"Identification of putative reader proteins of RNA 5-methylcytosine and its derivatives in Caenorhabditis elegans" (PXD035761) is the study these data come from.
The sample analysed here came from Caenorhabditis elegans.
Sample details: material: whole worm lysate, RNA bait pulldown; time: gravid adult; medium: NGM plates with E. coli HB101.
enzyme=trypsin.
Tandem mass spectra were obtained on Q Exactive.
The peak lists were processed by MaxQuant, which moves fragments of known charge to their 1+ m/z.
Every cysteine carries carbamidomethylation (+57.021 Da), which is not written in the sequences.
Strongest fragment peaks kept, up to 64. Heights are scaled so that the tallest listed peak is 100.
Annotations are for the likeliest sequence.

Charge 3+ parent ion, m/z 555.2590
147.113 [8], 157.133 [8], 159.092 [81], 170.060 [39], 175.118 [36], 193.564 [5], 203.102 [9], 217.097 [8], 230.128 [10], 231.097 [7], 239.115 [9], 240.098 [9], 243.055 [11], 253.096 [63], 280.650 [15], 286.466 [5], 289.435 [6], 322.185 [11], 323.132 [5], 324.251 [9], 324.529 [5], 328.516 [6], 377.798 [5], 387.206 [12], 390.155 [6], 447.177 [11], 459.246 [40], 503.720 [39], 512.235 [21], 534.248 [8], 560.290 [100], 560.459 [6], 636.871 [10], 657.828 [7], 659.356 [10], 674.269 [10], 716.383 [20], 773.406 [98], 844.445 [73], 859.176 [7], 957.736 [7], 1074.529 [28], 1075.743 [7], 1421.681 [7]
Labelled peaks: 159.092 imm(W); 175.118 y1; 203.102 internal-TE-CO; 230.128 y3^2; 231.097 internal-TE; 239.115 internal-TH; 280.650 y4^2; 322.185 y2; 387.206 y7^2; 459.246 y3; 560.290 y4; 659.356 y5; 674.269 b5-NH3; 716.383 y6; 773.406 y7; 844.445 y8; 1074.529 y10
Candidates:
* WM[Oxidation]QQTEAGGVTHFR [firm]
Mods: oxidation on M2
Formula: C72H106N22O22S
Error: -1.3 ppm
Intensity explained: 63%
Backbone bonds with an ion: 9 of 13